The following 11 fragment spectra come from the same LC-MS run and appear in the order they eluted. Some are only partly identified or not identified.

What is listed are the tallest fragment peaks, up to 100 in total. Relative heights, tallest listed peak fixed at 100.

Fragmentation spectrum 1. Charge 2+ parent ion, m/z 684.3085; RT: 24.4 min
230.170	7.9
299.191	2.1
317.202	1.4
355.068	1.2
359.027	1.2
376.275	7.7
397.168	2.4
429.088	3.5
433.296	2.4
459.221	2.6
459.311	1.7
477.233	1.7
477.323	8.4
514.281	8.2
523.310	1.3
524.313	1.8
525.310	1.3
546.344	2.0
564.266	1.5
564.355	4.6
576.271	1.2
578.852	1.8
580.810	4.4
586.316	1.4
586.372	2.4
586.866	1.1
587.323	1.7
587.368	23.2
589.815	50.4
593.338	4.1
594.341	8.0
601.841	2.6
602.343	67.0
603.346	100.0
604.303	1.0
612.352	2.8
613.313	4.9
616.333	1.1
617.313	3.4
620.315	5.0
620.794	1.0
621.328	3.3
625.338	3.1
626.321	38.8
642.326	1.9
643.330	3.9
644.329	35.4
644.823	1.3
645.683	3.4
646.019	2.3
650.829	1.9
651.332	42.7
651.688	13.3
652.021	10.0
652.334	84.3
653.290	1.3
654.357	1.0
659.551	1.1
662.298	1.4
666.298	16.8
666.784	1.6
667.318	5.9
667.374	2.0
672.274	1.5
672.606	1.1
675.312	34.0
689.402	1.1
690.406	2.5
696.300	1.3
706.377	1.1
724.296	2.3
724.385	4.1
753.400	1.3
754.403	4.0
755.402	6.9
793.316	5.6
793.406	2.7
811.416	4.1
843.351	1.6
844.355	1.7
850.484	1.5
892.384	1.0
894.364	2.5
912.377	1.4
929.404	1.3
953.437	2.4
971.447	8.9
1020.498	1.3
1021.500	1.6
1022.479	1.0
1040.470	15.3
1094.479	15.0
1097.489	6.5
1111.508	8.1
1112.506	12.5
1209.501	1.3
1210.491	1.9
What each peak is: 230.170 intact tag | 376.275 y1 | 397.168 b1 | 459.221 b2-H3PO4 | 459.311 y2-H2O | 477.323 y2 | 546.344 y3-H2O | 564.355 y3 | 706.377 y4-H2O | 724.385 y4 | 793.316 b5-H3PO4 | 793.406 y5-H2O | 811.416 y5 | 894.364 b6-H3PO4 | 953.437 y6-H2O | 971.447 y6
Best hit: [TMT6plex]-S[Phospho]C[Carbamidomethyl]SC[Carbamidomethyl]STK[TMT6plex]
Confidence: 85%
Competing matches: something unlisted [15%]

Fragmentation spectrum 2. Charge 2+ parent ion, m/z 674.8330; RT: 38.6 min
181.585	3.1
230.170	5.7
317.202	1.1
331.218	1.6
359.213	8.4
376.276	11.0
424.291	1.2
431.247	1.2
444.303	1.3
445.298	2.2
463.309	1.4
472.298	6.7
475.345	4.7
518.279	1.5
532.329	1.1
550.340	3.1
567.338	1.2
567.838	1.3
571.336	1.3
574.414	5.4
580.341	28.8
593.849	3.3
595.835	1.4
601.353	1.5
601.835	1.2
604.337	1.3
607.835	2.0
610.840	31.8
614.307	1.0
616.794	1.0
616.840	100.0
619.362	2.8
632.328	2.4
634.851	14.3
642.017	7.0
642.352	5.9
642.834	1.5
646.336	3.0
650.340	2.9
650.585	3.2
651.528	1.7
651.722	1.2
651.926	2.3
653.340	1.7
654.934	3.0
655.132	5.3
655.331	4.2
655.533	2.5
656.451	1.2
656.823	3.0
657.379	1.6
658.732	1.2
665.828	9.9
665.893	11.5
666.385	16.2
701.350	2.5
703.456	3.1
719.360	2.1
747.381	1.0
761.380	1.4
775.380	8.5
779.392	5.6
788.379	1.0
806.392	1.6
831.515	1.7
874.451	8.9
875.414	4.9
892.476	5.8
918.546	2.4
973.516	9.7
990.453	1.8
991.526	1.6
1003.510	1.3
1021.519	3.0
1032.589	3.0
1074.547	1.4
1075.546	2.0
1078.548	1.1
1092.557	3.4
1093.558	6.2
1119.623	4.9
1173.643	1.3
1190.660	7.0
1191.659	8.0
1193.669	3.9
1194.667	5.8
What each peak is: 230.170 intact tag | 331.218 a1 | 359.213 b1 | 376.276 y1 | 444.303 a2 | 445.298 y2-H2O | 463.309 y2 | 472.298 b2 | 532.329 y3-H2O | 550.340 y3 | 604.337 a3 | 619.362 y4-H3PO4 | 632.328 b3 | 665.828 p-H2O²⁺ | 701.350 b4-H3PO4 | 779.392 y5-H3PO4 | 788.379 b5-H3PO4 | 875.414 b6-H3PO4 | 892.476 y6-H3PO4 | 990.453 y6
Best hit: [TMT6plex]-EIC[Carbamidomethyl]S[Phospho]SSK[TMT6plex]
Confidence: 45%
Competing matches: [TMT6plex]-EIC[Carbamidomethyl]SS[Phospho]SK[TMT6plex] [30%]; [TMT6plex]-EIC[Carbamidomethyl]SSS[Phospho]K[TMT6plex] [25%]

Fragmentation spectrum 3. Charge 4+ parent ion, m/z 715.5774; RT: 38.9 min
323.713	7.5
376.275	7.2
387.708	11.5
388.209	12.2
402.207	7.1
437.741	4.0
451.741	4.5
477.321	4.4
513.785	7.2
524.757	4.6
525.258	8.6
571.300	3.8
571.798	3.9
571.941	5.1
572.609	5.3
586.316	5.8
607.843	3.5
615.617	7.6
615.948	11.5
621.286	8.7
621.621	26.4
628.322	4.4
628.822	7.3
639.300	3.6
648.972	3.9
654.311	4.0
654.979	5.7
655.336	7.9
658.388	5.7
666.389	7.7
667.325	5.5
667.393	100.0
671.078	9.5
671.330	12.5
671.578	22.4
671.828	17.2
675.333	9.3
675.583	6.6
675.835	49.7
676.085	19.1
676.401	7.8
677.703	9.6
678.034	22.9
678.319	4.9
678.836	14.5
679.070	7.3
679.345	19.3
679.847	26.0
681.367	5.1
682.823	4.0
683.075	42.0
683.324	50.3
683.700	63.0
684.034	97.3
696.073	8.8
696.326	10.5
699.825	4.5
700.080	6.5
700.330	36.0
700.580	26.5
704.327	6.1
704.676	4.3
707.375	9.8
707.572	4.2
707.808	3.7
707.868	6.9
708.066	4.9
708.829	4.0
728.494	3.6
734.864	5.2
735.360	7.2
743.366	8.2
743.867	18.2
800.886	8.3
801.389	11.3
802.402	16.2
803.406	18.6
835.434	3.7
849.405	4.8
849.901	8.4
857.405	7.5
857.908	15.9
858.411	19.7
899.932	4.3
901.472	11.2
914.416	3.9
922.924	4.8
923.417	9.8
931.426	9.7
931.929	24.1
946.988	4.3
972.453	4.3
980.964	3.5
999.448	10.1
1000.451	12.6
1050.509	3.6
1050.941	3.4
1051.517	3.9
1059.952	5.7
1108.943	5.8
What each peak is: 323.713 y3²⁺ | 376.275 y1 | 513.785 y6²⁺ | 571.300 y7²⁺ | 571.798 y7²⁺ iso1 | 571.941 y12³⁺ | 586.316 b3 | 628.322 y8²⁺ | 655.336 b4-H3PO4 | 678.836 y9²⁺ | 743.366 y10²⁺ | 802.402 b5-H3PO4 | 857.405 y12²⁺ | 901.472 b6-H3PO4 | 999.448 b6 | 1000.451 b6 iso1
Best hit: [TMT6plex]-NQNS[Phospho]FVM[Oxidation]NNETNDHNENRK[TMT6plex]
Confidence: 90%

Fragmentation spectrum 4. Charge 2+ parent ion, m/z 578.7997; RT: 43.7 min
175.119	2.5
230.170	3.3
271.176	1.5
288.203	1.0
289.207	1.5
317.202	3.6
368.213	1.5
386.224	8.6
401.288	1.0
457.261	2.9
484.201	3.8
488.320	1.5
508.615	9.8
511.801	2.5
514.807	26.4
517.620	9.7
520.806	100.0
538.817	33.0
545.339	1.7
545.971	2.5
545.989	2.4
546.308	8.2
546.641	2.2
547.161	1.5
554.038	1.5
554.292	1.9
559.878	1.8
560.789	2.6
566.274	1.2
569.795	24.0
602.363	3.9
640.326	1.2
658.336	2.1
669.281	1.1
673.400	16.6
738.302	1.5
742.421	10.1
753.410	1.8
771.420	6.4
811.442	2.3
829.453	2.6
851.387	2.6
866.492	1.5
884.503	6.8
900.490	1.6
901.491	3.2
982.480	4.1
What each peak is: 175.119 y1 | 230.170 intact tag | 271.176 y2-NH3 | 288.203 y2 | 289.207 a1 | 317.202 b1 | 386.224 b2-H3PO4 | 401.288 y3 | 457.261 b3-H3PO4 | 484.201 b2 | 488.320 y4 | 545.339 y5 | 569.795 p-H2O²⁺ | 602.363 y6 | 658.336 b6-H3PO4 | 669.281 b5 | 673.400 y7 | 738.302 b6-H2O | 742.421 y8-H3PO4 | 771.420 b7-H3PO4 | 851.387 b7-H2O | 884.503 b8-H3PO4 | 982.480 b8
Best hit: [TMT6plex]-SS[Phospho]AGGSIIR
Confidence: 99%

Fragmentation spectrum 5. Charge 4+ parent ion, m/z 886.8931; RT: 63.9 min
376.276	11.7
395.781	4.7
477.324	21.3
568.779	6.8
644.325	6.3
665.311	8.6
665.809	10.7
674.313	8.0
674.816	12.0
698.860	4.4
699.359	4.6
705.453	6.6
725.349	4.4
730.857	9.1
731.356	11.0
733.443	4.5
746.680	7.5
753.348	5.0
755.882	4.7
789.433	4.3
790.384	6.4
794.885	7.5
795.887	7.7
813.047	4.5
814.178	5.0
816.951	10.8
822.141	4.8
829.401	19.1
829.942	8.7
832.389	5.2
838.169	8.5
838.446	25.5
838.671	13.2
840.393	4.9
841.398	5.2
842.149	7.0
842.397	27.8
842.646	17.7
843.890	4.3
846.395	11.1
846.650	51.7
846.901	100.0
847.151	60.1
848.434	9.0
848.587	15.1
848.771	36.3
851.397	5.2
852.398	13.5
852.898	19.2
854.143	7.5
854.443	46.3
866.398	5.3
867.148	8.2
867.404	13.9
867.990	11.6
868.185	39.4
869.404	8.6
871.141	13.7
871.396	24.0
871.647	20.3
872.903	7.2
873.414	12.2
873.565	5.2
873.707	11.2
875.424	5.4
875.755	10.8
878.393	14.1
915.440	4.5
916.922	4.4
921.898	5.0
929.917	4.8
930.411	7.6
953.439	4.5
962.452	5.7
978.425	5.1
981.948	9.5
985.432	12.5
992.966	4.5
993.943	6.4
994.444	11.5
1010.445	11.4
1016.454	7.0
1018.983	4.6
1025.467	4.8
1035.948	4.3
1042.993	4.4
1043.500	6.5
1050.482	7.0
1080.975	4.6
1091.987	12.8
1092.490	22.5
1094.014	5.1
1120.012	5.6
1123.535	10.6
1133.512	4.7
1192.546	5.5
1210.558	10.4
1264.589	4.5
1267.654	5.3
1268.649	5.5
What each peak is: 376.276 y1 | 644.325 y8²⁺ | 665.311 b9-H2O²⁺ | 665.809 b9-H2O²⁺ iso1 | 674.313 b9²⁺ | 674.816 b9²⁺ iso1 | 725.349 a4 | 730.857 b10²⁺ | 731.356 b10²⁺ iso1 | 753.348 b4 | 794.885 b11²⁺ | 843.890 b12-NH3²⁺ | 852.398 b12²⁺ | 852.898 b12²⁺ iso1 | 916.922 b13²⁺ | 929.917 y13-H3PO4²⁺ | 930.411 y13-H3PO4²⁺ iso1 | 993.943 y14-H3PO4²⁺ | 994.444 y14-H3PO4²⁺ iso1 | 1010.445 b6 | 1050.482 y15-H3PO4²⁺ | 1123.535 b7 | 1192.546 b8-H2O | 1210.558 b8
Best hit: [TMT6plex]-DMNYQEISHLQDEES[Phospho]EQRDM[Oxidation]NNHK[TMT6plex]
Confidence: 90%

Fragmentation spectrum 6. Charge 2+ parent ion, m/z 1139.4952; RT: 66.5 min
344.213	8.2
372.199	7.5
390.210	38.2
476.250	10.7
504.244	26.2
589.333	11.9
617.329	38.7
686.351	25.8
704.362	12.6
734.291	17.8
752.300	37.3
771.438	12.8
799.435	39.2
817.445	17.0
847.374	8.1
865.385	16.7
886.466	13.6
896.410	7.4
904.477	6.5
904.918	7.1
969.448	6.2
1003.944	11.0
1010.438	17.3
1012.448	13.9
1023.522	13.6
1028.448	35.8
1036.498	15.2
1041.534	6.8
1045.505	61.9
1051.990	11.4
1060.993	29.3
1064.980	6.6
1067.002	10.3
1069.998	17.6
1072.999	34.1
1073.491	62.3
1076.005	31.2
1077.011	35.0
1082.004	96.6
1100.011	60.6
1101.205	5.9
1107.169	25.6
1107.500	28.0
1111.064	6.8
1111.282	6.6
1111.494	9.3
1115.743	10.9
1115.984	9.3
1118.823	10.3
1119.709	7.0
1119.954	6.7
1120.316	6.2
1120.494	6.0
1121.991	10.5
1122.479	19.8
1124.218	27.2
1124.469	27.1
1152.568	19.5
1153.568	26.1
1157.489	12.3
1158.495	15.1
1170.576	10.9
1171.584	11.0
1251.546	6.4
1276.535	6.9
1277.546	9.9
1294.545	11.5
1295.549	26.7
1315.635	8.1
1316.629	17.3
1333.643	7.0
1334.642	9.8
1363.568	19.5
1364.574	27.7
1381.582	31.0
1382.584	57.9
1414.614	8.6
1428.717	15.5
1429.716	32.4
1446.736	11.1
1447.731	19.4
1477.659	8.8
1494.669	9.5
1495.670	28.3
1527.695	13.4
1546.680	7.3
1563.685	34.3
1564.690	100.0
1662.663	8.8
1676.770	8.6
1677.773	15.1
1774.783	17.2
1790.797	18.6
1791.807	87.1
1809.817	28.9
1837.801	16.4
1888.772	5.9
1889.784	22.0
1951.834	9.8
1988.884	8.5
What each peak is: 344.213 b1 | 372.199 y3-H2O | 390.210 y3 | 476.250 a2 | 504.244 b2 | 589.333 a3 | 617.329 b3 | 686.351 b4-H2O | 704.362 b4 | 734.291 y6-H3PO4 | 799.435 b5-H2O | 817.445 b5 | 847.374 y7-H3PO4 | 886.466 b6-H2O | 904.477 b6 | 1010.438 y8-H3PO4 | 1023.522 b7-H2O | 1041.534 b7 | 1152.568 b8-H2O | 1153.568 b8-H2O iso1 | 1170.576 b8 | 1171.584 b8 iso1 | 1276.535 y10-H3PO4 | 1277.546 y10-H3PO4 iso1 | 1315.635 b9-H2O | 1333.643 b9 | 1334.642 b9 iso1 | 1363.568 y11-H3PO4 | 1364.574 y11-H3PO4 iso1 | 1428.717 b10-H2O | 1446.736 b10 | 1447.731 b10 iso1 | 1563.685 y13-H3PO4 | 1676.770 y14-H3PO4 | 1677.773 y14-H3PO4 iso1 | 1790.797 b13-H3PO4 | 1888.772 b13
Best hit: [TMT6plex]-NC[Carbamidomethyl]LSISHEYIS[Phospho]C[Carbamidomethyl]DQSR
Confidence: 75%
Competing matches: [TMT6plex]-NC[Carbamidomethyl]LSIS[Phospho]HEYISC[Carbamidomethyl]DQSR [20%]

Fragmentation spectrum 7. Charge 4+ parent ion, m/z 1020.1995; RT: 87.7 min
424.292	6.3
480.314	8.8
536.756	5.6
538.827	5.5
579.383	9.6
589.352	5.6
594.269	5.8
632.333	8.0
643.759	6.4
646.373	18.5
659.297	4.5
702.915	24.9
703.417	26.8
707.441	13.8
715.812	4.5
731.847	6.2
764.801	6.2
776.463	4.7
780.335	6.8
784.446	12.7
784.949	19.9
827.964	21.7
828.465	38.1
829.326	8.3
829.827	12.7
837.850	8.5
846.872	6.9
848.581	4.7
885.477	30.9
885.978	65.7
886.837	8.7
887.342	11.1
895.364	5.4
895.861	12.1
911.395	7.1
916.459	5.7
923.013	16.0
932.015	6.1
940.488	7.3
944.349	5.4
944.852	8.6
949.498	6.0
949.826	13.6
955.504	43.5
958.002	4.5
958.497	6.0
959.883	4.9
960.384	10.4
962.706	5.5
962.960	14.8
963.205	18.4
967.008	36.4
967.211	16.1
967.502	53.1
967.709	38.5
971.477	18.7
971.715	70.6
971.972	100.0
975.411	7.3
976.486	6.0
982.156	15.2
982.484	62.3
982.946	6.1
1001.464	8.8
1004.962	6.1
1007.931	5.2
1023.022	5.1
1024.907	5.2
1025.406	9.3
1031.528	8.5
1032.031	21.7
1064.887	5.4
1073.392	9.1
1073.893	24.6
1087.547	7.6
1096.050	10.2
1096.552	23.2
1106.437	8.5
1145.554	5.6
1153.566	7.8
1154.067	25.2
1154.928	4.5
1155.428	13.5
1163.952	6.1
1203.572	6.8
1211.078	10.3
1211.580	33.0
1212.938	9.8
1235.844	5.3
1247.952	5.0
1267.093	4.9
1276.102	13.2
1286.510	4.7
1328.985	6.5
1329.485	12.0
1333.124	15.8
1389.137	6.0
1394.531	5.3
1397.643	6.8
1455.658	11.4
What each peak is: 424.292 y3²⁺ | 480.314 b2 | 536.756 b7-H3PO4²⁺ | 538.827 y5²⁺ | 579.383 b3 | 589.352 y6²⁺ | 594.269 b8-H3PO4²⁺ | 646.373 y7²⁺ | 702.915 y8²⁺ | 703.417 y8²⁺ iso1 | 707.441 b4 | 715.812 b10-H3PO4²⁺ | 764.801 b10²⁺ | 776.463 b5-H3PO4 | 780.335 b11-H3PO4²⁺ | 784.446 y9²⁺ | 784.949 y9²⁺ iso1 | 827.964 y10²⁺ | 828.465 y10²⁺ iso1 | 829.326 b11²⁺ | 829.827 b11²⁺ iso1 | 837.850 b12-H3PO4²⁺ | 885.477 y11²⁺ | 886.837 b12²⁺ | 887.342 b12²⁺ iso1 | 895.364 b13-H3PO4²⁺ | 944.349 b13²⁺ | 944.852 b13²⁺ iso1 | 958.002 y12-H2O²⁺ | 958.497 y12-NH3²⁺ | 959.883 b14-H3PO4²⁺ | 960.384 b14-H3PO4²⁺ iso1 | 967.008 y12²⁺ | 967.502 y12²⁺ iso1 | 1023.022 y13-NH3²⁺ | 1031.528 y13²⁺ | 1064.887 b15-NH3²⁺ | 1073.392 b15²⁺ | 1087.547 y14-NH3²⁺ | 1096.050 y14²⁺ | 1096.552 y14²⁺ iso1 | 1153.566 y15²⁺ | 1154.928 b16²⁺ | 1211.078 y16²⁺ | 1267.093 y17-NH3²⁺
Best hit: [TMT6plex]-IHVQS[Phospho]S[Phospho]EDENEDDEEYDSYINTNDNK[TMT6plex]K[TMT6plex]
Confidence: 99%

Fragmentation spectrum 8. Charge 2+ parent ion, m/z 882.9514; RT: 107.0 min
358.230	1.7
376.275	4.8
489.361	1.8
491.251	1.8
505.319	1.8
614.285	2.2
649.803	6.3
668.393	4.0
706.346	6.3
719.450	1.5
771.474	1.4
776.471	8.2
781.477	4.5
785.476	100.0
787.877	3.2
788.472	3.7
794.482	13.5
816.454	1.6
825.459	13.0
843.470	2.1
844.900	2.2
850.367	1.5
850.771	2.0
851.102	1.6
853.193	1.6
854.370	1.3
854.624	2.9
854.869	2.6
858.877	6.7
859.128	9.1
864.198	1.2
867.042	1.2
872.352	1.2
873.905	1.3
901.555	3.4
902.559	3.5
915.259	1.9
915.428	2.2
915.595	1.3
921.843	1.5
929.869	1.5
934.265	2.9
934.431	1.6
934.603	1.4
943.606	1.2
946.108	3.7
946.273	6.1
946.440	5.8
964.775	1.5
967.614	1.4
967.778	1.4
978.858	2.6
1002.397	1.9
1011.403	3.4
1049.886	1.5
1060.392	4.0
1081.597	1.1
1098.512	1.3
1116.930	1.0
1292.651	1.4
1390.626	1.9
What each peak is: 358.230 b1 | 376.275 y1 | 489.361 y2 | 668.393 b4-H3PO4 | 719.450 y4 | 781.477 b5-H3PO4 | 788.472 y5-H3PO4 | 901.555 y6-H3PO4 | 902.559 y6-H3PO4 iso1 | 1390.626 y9-NH3
Best hit: [TMT6plex]-QLNT[Phospho]LS[Phospho]TELK[TMT6plex]
Confidence: 90%

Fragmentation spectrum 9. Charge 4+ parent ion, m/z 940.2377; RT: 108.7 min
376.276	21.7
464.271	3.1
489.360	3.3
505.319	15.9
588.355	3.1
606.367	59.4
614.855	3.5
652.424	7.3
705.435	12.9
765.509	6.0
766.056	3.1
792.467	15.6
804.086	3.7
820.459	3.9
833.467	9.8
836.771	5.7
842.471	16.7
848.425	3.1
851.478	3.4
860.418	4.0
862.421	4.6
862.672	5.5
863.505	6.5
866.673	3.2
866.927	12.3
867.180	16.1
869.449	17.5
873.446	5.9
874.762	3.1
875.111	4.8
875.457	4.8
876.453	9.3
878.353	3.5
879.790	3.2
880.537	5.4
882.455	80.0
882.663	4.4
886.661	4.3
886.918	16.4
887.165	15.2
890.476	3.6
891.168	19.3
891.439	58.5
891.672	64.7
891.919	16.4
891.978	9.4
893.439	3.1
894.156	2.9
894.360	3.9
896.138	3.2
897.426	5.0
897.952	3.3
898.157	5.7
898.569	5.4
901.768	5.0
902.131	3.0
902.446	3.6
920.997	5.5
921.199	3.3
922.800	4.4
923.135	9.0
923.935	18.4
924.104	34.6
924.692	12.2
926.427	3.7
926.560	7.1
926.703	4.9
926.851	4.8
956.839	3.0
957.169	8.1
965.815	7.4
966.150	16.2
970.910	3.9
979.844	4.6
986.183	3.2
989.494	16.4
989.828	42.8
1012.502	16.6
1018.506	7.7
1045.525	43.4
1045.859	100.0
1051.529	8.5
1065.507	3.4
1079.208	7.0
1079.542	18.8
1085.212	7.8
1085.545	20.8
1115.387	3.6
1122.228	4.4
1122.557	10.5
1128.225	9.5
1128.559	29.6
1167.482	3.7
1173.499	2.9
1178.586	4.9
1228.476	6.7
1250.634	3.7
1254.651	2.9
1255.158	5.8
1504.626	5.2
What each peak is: 376.276 y1 | 505.319 y2 | 588.355 y3-H2O | 606.367 y3 | 705.435 y4 | 766.056 b16³⁺ | 792.467 y5 | 836.771 b18³⁺ | 863.505 y6 | 879.790 b19³⁺ | 922.800 b20³⁺ | 923.135 b20³⁺ iso1 | 965.815 b21³⁺ | 966.150 b21³⁺ iso1 | 989.494 b22³⁺ | 989.828 b22³⁺ iso1 | 1018.506 b23³⁺ | 1051.529 b24³⁺ | 1085.212 b25³⁺ | 1085.545 b25³⁺ iso1 | 1128.225 b26³⁺ | 1128.559 b26³⁺ iso1 | 1250.634 y9 | 1254.651 b18²⁺ | 1255.158 b18²⁺ iso1
Best hit: [TMT6plex]-SVTEK[TMT6plex]PVEVERS[Phospho]ATEDLVEEEASVTEK[TMT6plex]
Confidence: 35%
Competing matches: [TMT6plex]-S[Phospho]VTEK[TMT6plex]PVEVERSATEDLVEEEASVTEK[TMT6plex] [20%]; [TMT6plex]-SVT[Phospho]EK[TMT6plex]PVEVERSATEDLVEEEASVTEK[TMT6plex] [15%]; [TMT6plex]-SVTEK[TMT6plex]PVEVERSAT[Phospho]EDLVEEEASVTEK[TMT6plex] [15%]

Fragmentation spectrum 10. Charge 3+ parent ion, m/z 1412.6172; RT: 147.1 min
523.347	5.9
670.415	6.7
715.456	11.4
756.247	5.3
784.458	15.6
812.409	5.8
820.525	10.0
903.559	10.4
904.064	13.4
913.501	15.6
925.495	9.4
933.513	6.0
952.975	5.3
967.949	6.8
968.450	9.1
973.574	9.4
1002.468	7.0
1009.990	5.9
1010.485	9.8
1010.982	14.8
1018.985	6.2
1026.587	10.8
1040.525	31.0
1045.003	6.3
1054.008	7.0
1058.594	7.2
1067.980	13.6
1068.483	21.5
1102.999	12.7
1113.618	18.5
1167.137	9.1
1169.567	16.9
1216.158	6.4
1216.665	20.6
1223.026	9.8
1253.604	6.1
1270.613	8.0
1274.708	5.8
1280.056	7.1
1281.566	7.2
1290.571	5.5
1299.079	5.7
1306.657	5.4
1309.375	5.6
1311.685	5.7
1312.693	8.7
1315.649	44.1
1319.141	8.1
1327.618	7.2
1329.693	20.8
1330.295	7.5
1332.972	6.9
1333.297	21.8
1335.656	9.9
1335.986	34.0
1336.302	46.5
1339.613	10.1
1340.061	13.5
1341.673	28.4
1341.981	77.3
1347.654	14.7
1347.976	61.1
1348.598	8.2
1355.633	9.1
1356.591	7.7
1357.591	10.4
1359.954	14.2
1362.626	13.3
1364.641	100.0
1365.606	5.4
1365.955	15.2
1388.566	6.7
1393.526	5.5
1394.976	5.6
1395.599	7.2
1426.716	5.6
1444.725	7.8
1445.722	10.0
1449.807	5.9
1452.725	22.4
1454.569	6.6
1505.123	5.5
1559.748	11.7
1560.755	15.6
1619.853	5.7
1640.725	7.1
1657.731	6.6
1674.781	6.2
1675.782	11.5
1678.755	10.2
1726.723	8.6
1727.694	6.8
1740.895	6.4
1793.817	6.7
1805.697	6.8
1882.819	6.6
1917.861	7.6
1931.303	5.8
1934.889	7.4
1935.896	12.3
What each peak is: 523.347 y2 | 670.415 y3 | 784.458 y4 | 812.409 b5 | 913.501 y5 | 925.495 b6 | 967.949 y14²⁺ | 968.450 y14²⁺ iso1 | 1002.468 y15-H3PO4²⁺ | 1018.985 b16-H3PO4²⁺ | 1026.587 y6 | 1040.525 b7 | 1067.980 b16²⁺ | 1068.483 b16²⁺ iso1 | 1113.618 y7 | 1169.567 b8 | 1270.613 b9 | 1311.685 y9-H2O | 1312.693 y9-H2O iso1 | 1329.693 y9 | 1426.716 y10-H2O | 1444.725 y10 | 1445.722 y10 iso1 | 1452.725 b11-H3PO4 | 1559.748 y11 | 1560.755 y11 iso1 | 1674.781 y12 | 1675.782 y12 iso1 | 1678.755 b12 | 1917.861 y14-NH3 | 1934.889 y14 | 1935.896 y14 iso1
Best hit: [TMT6plex]-NTHTELDETS[Phospho]IQNNLDS[Phospho]PYDDDSESLENFFK[TMT6plex]
Confidence: 95%

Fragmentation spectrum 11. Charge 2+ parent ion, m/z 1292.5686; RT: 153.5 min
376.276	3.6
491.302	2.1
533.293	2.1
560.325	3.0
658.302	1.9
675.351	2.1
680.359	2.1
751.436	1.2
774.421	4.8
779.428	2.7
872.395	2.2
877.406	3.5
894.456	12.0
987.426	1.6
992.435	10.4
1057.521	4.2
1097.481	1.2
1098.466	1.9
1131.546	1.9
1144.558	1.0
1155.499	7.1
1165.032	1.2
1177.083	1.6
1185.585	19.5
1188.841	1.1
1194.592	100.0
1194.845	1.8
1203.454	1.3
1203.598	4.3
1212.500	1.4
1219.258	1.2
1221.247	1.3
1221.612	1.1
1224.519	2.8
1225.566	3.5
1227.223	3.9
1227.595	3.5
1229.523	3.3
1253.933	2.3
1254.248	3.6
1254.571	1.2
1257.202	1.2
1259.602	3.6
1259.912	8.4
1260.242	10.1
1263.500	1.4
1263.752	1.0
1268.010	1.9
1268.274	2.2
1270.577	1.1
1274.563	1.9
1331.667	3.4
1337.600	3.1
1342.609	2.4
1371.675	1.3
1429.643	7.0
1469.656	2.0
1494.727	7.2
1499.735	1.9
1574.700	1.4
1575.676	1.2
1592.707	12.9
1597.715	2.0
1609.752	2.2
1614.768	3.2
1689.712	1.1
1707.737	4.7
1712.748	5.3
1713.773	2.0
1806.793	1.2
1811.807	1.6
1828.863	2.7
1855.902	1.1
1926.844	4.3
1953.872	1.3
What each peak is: 376.276 y1 | 491.302 y2 | 533.293 b3-H3PO4 | 560.325 y3-H3PO4 | 658.302 y3 | 675.351 y4-H3PO4 | 680.359 b4-H3PO4 | 774.421 y5-H3PO4 | 779.428 b5-H3PO4 | 872.395 y5 | 877.406 b5 | 894.456 b6-H3PO4 | 987.426 y6 | 992.435 b6 | 1057.521 b7-H3PO4 | 1097.481 y7-H2O | 1098.466 y7-NH3 | 1131.546 y8-H3PO4 | 1144.558 b8-H3PO4 | 1155.499 b7 | 1212.500 y8-NH3 | 1224.519 b8-H2O | 1229.523 y8 | 1331.667 y10-H3PO4 | 1337.600 b9-H2O | 1342.609 y9 | 1371.675 b10-H3PO4 | 1429.643 y10 | 1469.656 b10 | 1494.727 y11-H3PO4 | 1499.735 b11-H3PO4 | 1574.700 y11-H2O | 1575.676 y11-NH3 | 1592.707 y11 | 1597.715 b11 | 1609.752 y12-H3PO4 | 1614.768 b12-H3PO4 | 1689.712 y12-H2O | 1707.737 y12 | 1712.748 b12 | 1806.793 y13 | 1811.807 b13 | 1828.863 b14-H3PO4 | 1855.902 y14-H3PO4 | 1926.844 b14 | 1953.872 y14
Best hit: [TMT6plex]-S[Phospho]FSFVDYSLNQDVDS[Phospho]DK[TMT6plex]
Confidence: 55%
Competing matches: [TMT6plex]-SFS[Phospho]FVDYSLNQDVDS[Phospho]DK[TMT6plex] [40%]

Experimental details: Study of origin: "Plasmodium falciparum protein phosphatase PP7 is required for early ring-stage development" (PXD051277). This sample is of Plasmodium falciparum 3D7 origin. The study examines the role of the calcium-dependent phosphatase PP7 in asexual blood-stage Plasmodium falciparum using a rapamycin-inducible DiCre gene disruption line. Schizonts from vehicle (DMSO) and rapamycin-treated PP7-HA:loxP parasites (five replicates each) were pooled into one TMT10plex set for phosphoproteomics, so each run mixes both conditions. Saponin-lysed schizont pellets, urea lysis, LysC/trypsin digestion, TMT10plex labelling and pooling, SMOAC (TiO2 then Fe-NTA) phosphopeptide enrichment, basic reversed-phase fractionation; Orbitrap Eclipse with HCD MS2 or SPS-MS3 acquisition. Recorded for this sample: strain: 3D7 DiCre PP7-HA:loxP; material: schizonts (saponin-lysed parasite pellet); medium: RPMI 1640 with Albumax II in human erythrocytes; extract: SMOAC phosphopeptide enrichment, basic reversed-phase fractionation; tmt channels: vehicle (DMSO) vs rapamycin-induced PP7 disruption, 5 each; fraction: fraction 4. Protein digestion was performed with trypsin. Mass spectrometer: Orbitrap Eclipse. Fragmentation method: CID.